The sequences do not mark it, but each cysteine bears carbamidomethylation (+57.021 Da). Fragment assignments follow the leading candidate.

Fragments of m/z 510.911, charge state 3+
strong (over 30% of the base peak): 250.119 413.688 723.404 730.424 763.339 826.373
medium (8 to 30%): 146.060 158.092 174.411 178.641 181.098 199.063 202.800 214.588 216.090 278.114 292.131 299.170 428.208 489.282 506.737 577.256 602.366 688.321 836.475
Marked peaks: 826.373 y7 | 413.688 y7²⁺ | 506.737 y9²⁺ | 278.114 b2 | 688.321 b6-NH3 | 250.119 a2 | 292.131 int. YQ
Rank 1: NYQISVPHNESDK
Match probability: 90%
PTMs: none; Elemental formula: C65H99N19O24; Matched intensity: 44%; Bond coverage: 3 of 12; Residues whose order the peaks leave open: N1-Y2, Q3-I4, S5-V6, P7-K13

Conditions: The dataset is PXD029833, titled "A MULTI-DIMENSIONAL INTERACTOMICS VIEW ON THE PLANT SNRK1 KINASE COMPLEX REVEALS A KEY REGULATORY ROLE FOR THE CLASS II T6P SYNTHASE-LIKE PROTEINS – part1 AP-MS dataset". The sample was prepared from Arabidopsis thaliana. Proteins were subjected to digestion with trypsin.